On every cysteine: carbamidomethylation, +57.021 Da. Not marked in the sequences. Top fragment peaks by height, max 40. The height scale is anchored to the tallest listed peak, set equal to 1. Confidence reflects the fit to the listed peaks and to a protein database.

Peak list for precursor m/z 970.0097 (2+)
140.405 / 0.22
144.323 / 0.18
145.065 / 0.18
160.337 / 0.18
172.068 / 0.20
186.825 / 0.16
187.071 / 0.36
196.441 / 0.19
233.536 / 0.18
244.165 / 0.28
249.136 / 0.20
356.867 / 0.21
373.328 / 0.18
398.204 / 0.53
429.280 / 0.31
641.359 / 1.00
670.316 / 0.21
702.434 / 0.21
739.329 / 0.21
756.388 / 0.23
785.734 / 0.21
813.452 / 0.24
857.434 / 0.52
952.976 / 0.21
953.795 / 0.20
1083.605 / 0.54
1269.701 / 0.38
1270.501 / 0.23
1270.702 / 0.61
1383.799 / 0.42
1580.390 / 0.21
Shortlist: {"DAGQGQLSVLITDPDGKPK": "good, 90%"}
Mods: none | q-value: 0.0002 | Species: Sparus aurata | Measured neutral mass: 1938.005 Da
Interpreted peaks: 641.36 [y6]; 1083.61 [y10]; 398.20 [int(PDGK)]; 857.43 [y8]; 1269.70 [y12]; 187.07 [b2]; 429.28 [y4]; 244.17 [y2]; 756.39 [y7]; 670.32 [b7]; 739.33 [b8-H2O]

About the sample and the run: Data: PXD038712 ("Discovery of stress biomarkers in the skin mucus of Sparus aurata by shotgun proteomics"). The specimen is from Sparus aurata. The proteins underwent trypsin digestion. Measurements were performed with Q Exactive as the instrument.